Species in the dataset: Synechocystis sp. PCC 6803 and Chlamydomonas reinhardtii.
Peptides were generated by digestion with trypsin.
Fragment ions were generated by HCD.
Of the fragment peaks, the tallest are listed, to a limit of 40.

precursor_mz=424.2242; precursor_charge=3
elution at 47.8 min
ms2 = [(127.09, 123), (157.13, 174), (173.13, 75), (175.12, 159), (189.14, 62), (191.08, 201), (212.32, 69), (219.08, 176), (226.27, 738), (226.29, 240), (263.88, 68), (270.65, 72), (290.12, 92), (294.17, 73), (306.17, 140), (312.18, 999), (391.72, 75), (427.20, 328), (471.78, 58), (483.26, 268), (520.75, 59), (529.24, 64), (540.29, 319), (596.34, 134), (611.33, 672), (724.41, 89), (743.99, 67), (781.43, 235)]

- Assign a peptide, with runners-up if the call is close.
  M(+15.99)AASLGIAIDHR
How sure: confident

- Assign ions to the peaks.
  y1: 175.12
a2: 191.08
b2: 219.08
y4^2: 270.65
b3: 290.12
y2-18: 294.17
y5^2: 306.17
y2: 312.18
y3: 427.20
b6-64: 483.26
b6-18: 529.24
y4: 540.29
b7-64: 596.34
y5: 611.33
y6: 724.41
y7: 781.43

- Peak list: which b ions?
  b2 and b3.

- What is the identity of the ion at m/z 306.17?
  The ion y5^2 accounts for m/z 306.17: the last 5 residues (AIDHR), charge 2+.